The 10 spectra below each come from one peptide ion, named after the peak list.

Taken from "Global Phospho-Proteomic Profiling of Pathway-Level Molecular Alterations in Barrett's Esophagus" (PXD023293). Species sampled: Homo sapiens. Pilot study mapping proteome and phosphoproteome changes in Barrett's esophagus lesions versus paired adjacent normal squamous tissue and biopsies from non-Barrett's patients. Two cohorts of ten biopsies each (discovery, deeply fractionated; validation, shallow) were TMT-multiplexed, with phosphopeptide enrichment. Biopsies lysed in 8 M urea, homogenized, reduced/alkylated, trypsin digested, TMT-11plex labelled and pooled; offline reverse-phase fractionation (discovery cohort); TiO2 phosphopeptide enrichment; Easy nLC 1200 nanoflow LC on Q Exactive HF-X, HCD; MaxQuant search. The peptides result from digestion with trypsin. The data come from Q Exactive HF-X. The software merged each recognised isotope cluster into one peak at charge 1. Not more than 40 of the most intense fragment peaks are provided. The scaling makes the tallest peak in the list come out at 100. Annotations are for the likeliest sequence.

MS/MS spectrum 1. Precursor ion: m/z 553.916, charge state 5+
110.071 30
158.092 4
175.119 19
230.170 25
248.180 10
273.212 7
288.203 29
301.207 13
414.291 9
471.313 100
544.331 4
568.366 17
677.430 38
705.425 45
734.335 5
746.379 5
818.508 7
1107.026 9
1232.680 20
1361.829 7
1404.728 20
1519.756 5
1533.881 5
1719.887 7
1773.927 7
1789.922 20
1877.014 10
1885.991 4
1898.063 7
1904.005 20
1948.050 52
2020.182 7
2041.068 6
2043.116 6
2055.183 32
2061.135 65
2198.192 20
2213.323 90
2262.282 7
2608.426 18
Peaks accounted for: 471.313 = b3, 2061.135 = y14, 1948.050 = y13, 705.425 = b5, 677.430 = a5, 110.071 = imm H, 288.203 = y2, 230.170 = tag ion, 1232.680 = y8, 1404.728 = y10, 2198.192 = y15, 175.119 = y1, 568.366 = b4, 301.207 = b1, 1877.014 = y12, 414.291 = b2, 2262.282 = b15, 818.508 = b6, 273.212 = a1, 1361.829 = b9, 2020.182 = b13, 2043.116 = y14-18, 1519.756 = y11, 746.379 = y6, 1533.881 = b11, 544.331 = int(AK[TMT6plex]D), 158.092 = y1-17
Proposed peptides:
- [TMT6plex]-AIGPHLAK[TMT6plex]DGDK[TMT6plex]EQNSELR	high, 99%
Chemical formula: C111[13C]12H204N31[15N]3O37
Explained intensity: 71%
Residues whose order the peaks leave open: G10-D11, K12-E13, Q14-N15, S16-E17

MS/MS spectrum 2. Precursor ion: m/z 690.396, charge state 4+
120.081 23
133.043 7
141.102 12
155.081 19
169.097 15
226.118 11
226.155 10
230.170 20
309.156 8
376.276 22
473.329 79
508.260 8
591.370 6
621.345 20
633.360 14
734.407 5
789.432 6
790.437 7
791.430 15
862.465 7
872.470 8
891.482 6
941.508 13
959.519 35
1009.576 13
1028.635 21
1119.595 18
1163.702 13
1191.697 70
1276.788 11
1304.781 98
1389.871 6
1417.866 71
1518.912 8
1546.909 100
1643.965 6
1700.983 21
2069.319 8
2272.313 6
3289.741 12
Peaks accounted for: 1546.909 = b8, 1304.781 = b6, 473.329 = y2, 1417.866 = b7, 1191.697 = b5, 959.519 = y7, 120.081 = imm F, 376.276 = y1, 1028.635 = b4, 1700.983 = b10, 230.170 = tag ion, 155.081 = int(PG), 791.430 = y5, 169.097 = int(PA), 633.360 = y3, 941.508 = y7-18, 1163.702 = a5, 141.102 = int(PA-28), 226.118 = int(PAG), 1276.788 = a6, 1518.912 = a8, 133.043 = imm C(cam), 862.465 = y6, 1643.965 = b9, 1389.871 = a7, 734.407 = y4
Proposed peptides:
- [TMT6plex]-FK[TMT6plex]FFYLLEPGVPAGTC[Carbamidomethyl]PK[TMT6plex]	high, 99%
Chemical formula: C125[13C]12H207N24[15N]3O30S
Explained intensity: 84%
Residues whose order the peaks leave open: F1-F4

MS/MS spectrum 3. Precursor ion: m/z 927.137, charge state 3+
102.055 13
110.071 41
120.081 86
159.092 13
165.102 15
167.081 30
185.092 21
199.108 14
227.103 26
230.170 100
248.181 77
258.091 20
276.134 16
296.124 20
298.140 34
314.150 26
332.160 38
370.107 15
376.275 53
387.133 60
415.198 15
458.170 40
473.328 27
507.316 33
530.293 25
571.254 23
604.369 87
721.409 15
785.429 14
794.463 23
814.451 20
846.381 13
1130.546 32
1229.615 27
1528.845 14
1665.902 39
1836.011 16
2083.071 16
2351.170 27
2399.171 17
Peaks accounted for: 230.170 = tag ion, 604.369 = y3, 120.081 = imm F, 376.275 = y1, 110.071 = imm H, 332.160 = int(PYA), 507.316 = y2, 1130.546 = b7, 1229.615 = b8, 530.293 = b2, 102.055 = imm E, 159.092 = imm W
Proposed peptides:
- [TMT6plex]-WNPWSTEVPYATFTEHPMK[TMT6plex]	fairly high, 90%
Chemical formula: C125[13C]8H189N27[15N]2O34S
Explained intensity: 44%
Residues whose order the peaks leave open: W1-N2, P3-E7, P9-H16

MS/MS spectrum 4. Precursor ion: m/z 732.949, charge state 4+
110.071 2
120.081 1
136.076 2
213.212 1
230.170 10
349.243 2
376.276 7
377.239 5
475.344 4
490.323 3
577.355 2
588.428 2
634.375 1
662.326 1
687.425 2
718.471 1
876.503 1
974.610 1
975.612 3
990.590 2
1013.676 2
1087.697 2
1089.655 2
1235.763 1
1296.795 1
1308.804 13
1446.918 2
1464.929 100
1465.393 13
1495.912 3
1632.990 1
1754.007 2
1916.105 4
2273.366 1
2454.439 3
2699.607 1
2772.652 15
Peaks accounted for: 230.170 = tag ion, 376.276 = y1, 475.344 = y2, 1916.105 = y15, 2454.439 = b18, 1013.676 = b5, 687.425 = y4, 136.076 = imm Y, 1296.795 = b8, 1632.990 = y12, 2273.366 = y16
Proposed peptides:
- [TMT6plex]-ALLEK[TMT6plex]PGELSLLSYIRPDVK[TMT6plex]	fairly high, 90%
Chemical formula: C127[13C]12H233N28[15N]3O36
Explained intensity: 17%
Residues whose order the peaks leave open: A1-E4, P6-E8, L9-R16, P17-D18

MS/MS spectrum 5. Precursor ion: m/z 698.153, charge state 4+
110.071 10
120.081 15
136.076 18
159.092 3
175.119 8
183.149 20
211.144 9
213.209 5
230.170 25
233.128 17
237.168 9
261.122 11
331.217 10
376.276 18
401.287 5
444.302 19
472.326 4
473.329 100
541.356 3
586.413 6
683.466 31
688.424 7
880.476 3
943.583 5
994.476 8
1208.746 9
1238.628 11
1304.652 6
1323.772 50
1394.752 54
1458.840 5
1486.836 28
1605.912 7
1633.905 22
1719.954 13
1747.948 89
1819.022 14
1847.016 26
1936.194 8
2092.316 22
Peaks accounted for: 473.329 = y2, 1747.948 = b10, 1323.772 = b7, 683.466 = y4, 1486.836 = b8, 1847.016 = b11, 230.170 = tag ion, 1633.905 = b9, 183.149 = int(LP-28), 444.302 = b2, 136.076 = imm Y, 376.276 = y1, 233.128 = int(PY-28), 120.081 = imm F, 1819.022 = a11, 1719.954 = a10, 261.122 = int(PY), 331.217 = b1, 1208.746 = b6, 211.144 = int(LP), 237.168 = y2^2, 1605.912 = a9, 688.424 = b4, 586.413 = y3, 943.583 = y6, 1458.840 = a8, 541.356 = b3, 880.476 = int(PFYK[TMT6plex]D)
Proposed peptides:
- [TMT6plex]-TLPFYK[TMT6plex]DYFNVPYPLPK[TMT6plex]	high, 99%
Chemical formula: C130[13C]12H208N23[15N]3O31
Explained intensity: 81%
Residues whose order the peaks leave open: Y5-K6, P12-Y13

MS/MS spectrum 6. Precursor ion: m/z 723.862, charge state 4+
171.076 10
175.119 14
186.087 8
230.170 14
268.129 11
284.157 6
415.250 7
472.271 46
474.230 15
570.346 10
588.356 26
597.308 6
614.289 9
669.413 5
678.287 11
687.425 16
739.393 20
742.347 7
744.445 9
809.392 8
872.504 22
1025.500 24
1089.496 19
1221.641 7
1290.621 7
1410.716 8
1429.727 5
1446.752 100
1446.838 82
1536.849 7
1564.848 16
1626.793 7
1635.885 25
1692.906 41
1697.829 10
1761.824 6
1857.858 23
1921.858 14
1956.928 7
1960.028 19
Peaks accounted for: 588.356 = b4, 1857.858 = y14-64, 872.504 = b7, 687.425 = b5, 1921.858 = y14, 230.170 = tag ion, 175.119 = y1, 1697.829 = y13-64, 570.346 = b4-18, 744.445 = b6, 1410.716 = y10-64, 809.392 = y7-64, 1626.793 = y12-64, 1956.928 = y15-64, 1761.824 = y13, 597.308 = y5-64, 669.413 = b5-18
Proposed peptides:
- [TMT6plex]-VGTTVGQVC[Carbamidomethyl]ATDK[TMT6plex]DEPDTM[Oxidation]HTR	fairly high, 90%
Chemical formula: C113[13C]8H200N32[15N]2O43S2
Explained intensity: 29%
Residues whose order the peaks leave open: V1-T4, A10-T21

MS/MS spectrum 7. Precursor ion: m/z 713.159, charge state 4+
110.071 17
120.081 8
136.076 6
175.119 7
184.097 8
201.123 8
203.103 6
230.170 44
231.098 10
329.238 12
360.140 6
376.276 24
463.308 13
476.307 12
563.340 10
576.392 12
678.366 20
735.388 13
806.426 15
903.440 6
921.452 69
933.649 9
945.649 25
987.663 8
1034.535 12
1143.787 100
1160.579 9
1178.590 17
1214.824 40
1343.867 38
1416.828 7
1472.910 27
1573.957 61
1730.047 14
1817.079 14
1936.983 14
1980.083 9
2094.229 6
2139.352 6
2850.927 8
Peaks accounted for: 1143.787 = y6, 1573.957 = y10, 230.170 = tag ion, 1214.824 = y7, 1343.867 = y8, 1472.910 = y9, 376.276 = y1, 1730.047 = y12, 1817.079 = y13, 463.308 = y2, 329.238 = b1, 476.307 = b2, 576.392 = y3, 563.340 = b3, 231.098 = int(TE), 933.649 = y4, 1160.579 = b10-17, 201.123 = int(LS), 120.081 = imm F, 203.103 = int(TE-28), 360.140 = int(TEE), 903.440 = b7-17
Proposed peptides:
- [TMT6plex]-VFSNGADLSGVTEEAPLK[TMT6plex]LSK[TMT6plex]	high, 99%
Chemical formula: C119[13C]12H216N27[15N]3O39
Explained intensity: 64%
Residues whose order the peaks leave open: N4-L8, G10-V11, P16-L17

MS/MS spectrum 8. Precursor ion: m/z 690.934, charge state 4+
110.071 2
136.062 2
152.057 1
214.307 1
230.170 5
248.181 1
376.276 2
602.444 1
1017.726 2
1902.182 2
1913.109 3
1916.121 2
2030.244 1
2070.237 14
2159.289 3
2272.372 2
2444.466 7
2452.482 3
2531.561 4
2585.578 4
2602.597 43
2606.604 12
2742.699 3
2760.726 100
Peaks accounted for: 2760.726 = p, 230.170 = tag ion, 2159.289 = b11, 376.276 = y1, 1902.182 = b9, 2272.372 = b12, 602.444 = y3, 2030.244 = b10
Proposed peptides:
- [TMT6plex]-AK[TMT6plex]K[TMT6plex]EAAEK[TMT6plex]EQELLK[TMT6plex]	fairly high, 90%
Chemical formula: C110[13C]20H223N24[15N]5O34
Explained intensity: 53%
Residues whose order the peaks leave open: A1-E9

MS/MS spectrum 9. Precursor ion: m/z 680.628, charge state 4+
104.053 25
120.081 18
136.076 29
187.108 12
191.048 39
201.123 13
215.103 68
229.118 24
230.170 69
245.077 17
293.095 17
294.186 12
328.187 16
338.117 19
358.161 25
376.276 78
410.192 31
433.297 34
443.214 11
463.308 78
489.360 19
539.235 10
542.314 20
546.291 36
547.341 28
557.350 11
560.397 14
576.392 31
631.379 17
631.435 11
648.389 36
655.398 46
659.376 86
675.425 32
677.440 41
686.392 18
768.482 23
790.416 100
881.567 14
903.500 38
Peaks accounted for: 376.276 = y1, 230.170 = tag ion, 655.398 = b4, 104.053 = imm M, 768.482 = b5, 542.314 = b3, 489.360 = y2, 120.081 = imm F, 881.567 = b6, 560.397 = y3, 631.435 = y4
Proposed peptides:
- [TMT6plex]-SPQLILVNMASFPEC[Carbamidomethyl]TAAAIK[TMT6plex]	fairly high, 90%
Chemical formula: C116[13C]8H205N27[15N]2O34S2
Explained intensity: 27%
Residues whose order the peaks leave open: S1-Q3, V7-A17

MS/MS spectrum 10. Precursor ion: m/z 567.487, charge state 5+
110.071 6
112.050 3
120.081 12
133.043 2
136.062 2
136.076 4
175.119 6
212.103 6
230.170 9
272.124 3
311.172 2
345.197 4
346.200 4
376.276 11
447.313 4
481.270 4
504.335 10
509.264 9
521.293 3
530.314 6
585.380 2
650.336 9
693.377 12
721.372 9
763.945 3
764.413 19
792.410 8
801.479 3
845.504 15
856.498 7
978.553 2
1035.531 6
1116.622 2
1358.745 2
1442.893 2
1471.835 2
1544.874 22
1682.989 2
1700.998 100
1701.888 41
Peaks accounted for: 764.413 = a5, 693.377 = a4, 120.081 = imm F, 376.276 = y1, 504.335 = y3, 721.372 = b4, 230.170 = tag ion, 650.336 = b3, 792.410 = b5, 110.071 = imm H, 447.313 = y2, 136.076 = imm Y, 521.293 = b2, 272.124 = int(EAA), 311.172 = int(PNV), 133.043 = imm C(cam)
Proposed peptides:
- [TMT6plex]-YQEAAPNVANNTGPHAASC[Carbamidomethyl]FGAK[TMT6plex]	fairly high, 90%
Chemical formula: C117[13C]8H191N33[15N]2O38S
Explained intensity: 33%
Residues whose order the peaks leave open: Y1-Q2, P6-F20